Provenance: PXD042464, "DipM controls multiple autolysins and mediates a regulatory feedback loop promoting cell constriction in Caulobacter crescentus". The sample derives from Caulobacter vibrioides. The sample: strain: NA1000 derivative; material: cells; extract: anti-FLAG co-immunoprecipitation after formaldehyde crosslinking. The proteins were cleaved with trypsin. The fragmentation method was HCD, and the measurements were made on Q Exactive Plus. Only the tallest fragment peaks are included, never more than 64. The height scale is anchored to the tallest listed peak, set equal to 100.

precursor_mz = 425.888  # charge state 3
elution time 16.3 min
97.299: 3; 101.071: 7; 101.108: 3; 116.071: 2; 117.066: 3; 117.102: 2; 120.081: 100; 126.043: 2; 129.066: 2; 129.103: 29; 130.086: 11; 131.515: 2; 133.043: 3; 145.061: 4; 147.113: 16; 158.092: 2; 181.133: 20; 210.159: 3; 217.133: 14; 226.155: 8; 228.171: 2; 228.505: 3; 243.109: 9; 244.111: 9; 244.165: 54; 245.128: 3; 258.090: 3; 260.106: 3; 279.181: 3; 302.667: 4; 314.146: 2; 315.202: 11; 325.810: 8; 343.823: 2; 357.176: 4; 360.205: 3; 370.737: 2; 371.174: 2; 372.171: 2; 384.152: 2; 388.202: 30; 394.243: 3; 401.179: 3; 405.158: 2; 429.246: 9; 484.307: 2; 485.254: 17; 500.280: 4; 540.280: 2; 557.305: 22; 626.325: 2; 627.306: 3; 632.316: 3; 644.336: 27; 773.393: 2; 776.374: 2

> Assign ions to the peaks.
internal GA-CO	101.071
a1	101.108
internal SG-CO	117.066
imm. F	120.081
internal GA	129.066
y1-H2O	129.103
y1-NH3	130.086
imm. C(cam)	133.043
internal SG	145.061
y1	147.113
b2-H2O	210.159
internal PF-CO	217.133
y2-H2O	226.155
b2	228.171
internal GAN	243.109
y2	244.165
internal PF	245.128
internal C[+57.0215]P	258.090
internal VC[+57.0215]	260.106
internal GANA	314.146
y3	315.202
a3	360.205
b3-NH3	371.174
b3	388.202
internal C[+57.0215]PF	405.158
y4	429.246
b4	485.254
y5	500.280
y6-NH3	540.280
y6	557.305
y7-H2O	626.325
y7-NH3	627.306
b5	632.316
y7	644.336
y8-H2O	773.393
b7	776.374

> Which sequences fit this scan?
KVC[+57.0215]PFSGANAPK (high)

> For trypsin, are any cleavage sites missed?
1; cleavage was missed after K1.

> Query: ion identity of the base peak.
You are looking at imm. F at m/z 120.081, which corresponds to the immonium ion of phenylalanine.

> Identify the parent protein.
Small ribosomal subunit protein bS18 (rpsR, B8GVN5), residues 28 to 39.

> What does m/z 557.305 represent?
m/z 557.305 = y6; the last 6 residues (GANAPK), charge 1+.